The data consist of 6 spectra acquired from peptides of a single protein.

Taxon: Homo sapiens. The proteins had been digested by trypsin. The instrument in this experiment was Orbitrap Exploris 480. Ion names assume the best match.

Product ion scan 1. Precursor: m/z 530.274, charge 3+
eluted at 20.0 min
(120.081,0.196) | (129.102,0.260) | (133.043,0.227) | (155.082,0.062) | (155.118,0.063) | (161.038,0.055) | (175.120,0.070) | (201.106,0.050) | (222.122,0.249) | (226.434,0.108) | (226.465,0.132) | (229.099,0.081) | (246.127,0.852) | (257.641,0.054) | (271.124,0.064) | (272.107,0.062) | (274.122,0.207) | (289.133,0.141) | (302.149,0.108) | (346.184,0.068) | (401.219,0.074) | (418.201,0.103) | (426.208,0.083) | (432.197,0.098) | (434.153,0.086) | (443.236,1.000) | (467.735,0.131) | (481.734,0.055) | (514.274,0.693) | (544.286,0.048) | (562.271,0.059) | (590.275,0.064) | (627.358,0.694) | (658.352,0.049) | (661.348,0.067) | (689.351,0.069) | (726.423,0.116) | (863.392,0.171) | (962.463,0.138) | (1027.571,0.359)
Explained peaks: y1 175.120, y3 346.184, y4 443.236, y4 2+ 222.122, y5 514.274, y5 2+ 257.641, y6 627.358, y7 726.423, y10 1027.571, y12 2+ 658.352, b2 274.122, b3 434.153, b7 863.392, b7 2+ 432.197, b8 962.463, b8 2+ 481.734, y4-NH3 426.208, a1 133.043, a2 246.127, internal PG 155.082, internal C[+57.0215]K 289.133, internal PGF 302.149, internal PGFV 401.219, imm F 120.081
Assignment: C[+57.0215]IC[+57.0215]KPGFVLAPNGR [0.99]

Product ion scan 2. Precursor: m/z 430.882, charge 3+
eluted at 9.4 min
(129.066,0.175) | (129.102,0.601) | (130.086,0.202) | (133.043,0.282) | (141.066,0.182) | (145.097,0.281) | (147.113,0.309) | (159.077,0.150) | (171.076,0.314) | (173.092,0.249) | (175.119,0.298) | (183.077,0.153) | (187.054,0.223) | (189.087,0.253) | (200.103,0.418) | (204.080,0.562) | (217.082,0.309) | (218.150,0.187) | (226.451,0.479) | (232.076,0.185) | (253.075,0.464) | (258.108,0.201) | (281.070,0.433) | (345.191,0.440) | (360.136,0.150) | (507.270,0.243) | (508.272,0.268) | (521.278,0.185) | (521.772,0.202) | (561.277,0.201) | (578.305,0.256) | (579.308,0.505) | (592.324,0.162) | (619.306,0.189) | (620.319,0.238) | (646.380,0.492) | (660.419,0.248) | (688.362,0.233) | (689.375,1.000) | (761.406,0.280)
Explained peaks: y1 147.113, y5 592.324, y6 689.375, y6 2+ 345.191, b2 232.076, b3 360.136, y1-H2O 129.102, y1-NH3 130.086, y9-H2O 2+ 521.278, y9-NH3 2+ 521.772, a1 133.043, a2 204.080
Assignment: C[+57.0215]AQELPGRMTK [0.99]

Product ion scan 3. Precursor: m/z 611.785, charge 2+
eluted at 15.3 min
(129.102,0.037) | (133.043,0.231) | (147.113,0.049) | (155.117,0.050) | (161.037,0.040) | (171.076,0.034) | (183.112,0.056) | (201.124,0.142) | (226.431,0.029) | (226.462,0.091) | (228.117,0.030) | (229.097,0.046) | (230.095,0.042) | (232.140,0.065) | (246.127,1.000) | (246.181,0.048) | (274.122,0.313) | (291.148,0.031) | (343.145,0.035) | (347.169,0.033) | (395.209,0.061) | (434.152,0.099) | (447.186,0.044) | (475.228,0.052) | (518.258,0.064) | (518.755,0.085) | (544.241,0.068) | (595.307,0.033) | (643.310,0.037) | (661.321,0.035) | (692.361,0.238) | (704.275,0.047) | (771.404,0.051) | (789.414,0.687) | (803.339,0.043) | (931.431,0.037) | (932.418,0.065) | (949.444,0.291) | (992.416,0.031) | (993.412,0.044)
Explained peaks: y1 147.113, y2 246.181, y5 595.307, y6 692.361, y7 789.414, y7 2+ 395.209, y8 949.444, y8 2+ 475.228, b2 274.122, b3 434.152, y1-H2O 129.102, y7-H2O 771.404, y8-H2O 931.431, y8-NH3 932.418, a1 133.043, a2 246.127, internal PGYE 447.186, internal PPGYE 544.241, internal PPGYEV 643.310
Assignment: C[+57.0215]IC[+57.0215]PPGYEVK [0.99]

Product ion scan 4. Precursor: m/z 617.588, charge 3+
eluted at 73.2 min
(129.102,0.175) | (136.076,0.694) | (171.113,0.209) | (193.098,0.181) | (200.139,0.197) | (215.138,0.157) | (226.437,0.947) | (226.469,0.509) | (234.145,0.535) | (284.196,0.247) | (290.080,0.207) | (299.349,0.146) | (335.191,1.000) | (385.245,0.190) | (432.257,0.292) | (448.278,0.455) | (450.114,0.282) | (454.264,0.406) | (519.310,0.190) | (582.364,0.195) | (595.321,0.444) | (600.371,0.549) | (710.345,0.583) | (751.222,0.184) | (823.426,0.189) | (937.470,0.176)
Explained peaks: y4 432.257, y5 595.321, y6 710.345, y7 823.426, y8 937.470, b2 290.080, b3 450.114, b6 751.222, imm Y 136.076
Assignment: C[+57.0215]EC[+57.0215]PM[+15.9949]GYNLDYTGVR [0.99]

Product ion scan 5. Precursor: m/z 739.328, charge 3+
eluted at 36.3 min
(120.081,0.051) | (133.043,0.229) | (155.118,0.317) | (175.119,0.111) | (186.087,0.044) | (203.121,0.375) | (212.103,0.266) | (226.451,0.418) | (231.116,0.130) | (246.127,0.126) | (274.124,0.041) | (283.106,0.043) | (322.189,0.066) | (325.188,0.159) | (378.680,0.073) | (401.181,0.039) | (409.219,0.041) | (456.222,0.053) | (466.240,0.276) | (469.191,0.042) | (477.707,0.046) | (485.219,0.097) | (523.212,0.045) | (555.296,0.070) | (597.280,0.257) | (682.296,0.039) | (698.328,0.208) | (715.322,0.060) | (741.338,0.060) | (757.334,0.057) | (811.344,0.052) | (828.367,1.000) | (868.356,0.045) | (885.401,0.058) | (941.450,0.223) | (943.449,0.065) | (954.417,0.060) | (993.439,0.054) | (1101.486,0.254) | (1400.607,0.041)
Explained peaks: y1 175.119, y2 322.189, y3 409.219, y4 466.240, y7 828.367, y8 941.450, y9 1101.486, y12 1400.607, y17 2+ 993.439, b2 231.116, b5 555.296, b6 715.322, y7-NH3 811.344, a2 203.121, internal GQ 186.087, internal PN 212.103, internal LC[+57.0215]-CO 246.127, internal LC[+57.0215] 274.124, internal PNL 325.188, internal TNGQ 401.181, internal PNLC[+57.0215] 485.219, imm F 120.081, imm C(cam) 133.043
Assignment: VMPNLC[+57.0215]TNGQC[+57.0215]INTM[+15.9949]GSFR [0.99]

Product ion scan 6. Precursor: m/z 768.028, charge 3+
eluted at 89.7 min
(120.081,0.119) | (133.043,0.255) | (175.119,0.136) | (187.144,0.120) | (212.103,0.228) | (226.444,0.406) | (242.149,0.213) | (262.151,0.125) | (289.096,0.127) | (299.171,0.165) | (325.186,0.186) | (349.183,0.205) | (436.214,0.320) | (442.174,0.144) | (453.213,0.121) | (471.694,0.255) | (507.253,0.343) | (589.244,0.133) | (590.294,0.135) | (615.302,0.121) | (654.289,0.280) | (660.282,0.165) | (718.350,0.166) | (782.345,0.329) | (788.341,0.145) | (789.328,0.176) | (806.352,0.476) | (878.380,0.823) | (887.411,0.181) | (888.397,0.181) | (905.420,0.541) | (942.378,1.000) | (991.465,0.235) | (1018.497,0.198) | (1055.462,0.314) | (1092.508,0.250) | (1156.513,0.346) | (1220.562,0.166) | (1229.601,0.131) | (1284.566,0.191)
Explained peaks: y1 175.119, y2 262.151, y3 349.183, y4 436.214, y5 507.253, y6 654.289, y7 782.345, y8 942.378, y8 2+ 471.694, y9 1055.462, y10 1156.513, y11 1284.566, b3 299.171, b7 806.352, b8 905.420, b9 1018.497, y6-CH4SO 590.294, y7-CH4SO 718.350, y8-CH4SO 878.380, y9-CH4SO 991.465, y10-CH4SO 1092.508, y11-CH4SO 1220.562, b4-NH3 442.174, b5-NH3 589.244, b6-NH3 660.282, b7-H2O 788.341, b7-NH3 789.328, b8-H2O 887.411, b8-NH3 888.397, b11-H2O 1229.601, internal LQ 242.149, internal C[+57.0215]Q 289.096, imm F 120.081, imm C(cam) 133.043
Assignment: QGLC[+57.0215]FAEVLQTIC[+57.0215]QM[+15.9949]ASSSR [0.99]

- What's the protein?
  Fibrillin-2 (FBN2, P35556).